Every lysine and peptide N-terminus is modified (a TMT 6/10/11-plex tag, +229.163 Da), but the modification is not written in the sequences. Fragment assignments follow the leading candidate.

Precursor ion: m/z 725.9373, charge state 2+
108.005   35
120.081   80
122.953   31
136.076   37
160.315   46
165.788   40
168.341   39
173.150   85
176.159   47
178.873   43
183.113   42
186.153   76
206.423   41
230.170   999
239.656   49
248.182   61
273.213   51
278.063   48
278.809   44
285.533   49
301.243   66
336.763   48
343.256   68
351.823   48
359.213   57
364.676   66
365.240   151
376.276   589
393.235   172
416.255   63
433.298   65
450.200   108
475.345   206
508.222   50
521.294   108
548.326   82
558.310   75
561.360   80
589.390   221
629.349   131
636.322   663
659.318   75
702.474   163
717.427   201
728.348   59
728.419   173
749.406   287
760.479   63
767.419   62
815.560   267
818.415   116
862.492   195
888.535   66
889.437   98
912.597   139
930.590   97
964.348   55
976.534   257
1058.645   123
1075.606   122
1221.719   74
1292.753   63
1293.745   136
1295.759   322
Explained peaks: imm. Y 136.076, intact tag 230.170, a1 365.240, y1 376.276, b1 393.235, y2 475.345, b2 521.294, y3 589.390, b3 636.322, y4 702.474, parent-NH3++ 717.427, b4 749.406, y5 815.560, b5 862.492, y6 930.590, b6 976.534, y7 1058.645, b7 1075.606
Top candidate: YQDLLNVK
Confidence: confident, 99%
PTMs: only the fixed ones; Formula: C61[13C]8H113N13[15N]2O18; Calculated mass: 1449.8597 Da; Precursor mass error: +0.2 ppm; Explained intensity: 59%; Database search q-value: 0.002

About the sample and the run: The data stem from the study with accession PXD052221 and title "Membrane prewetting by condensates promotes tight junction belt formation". The sample is from Canis lupus familiaris. The enzyme used for digestion was trypsin. Spectra from Orbitrap Fusion Lumos.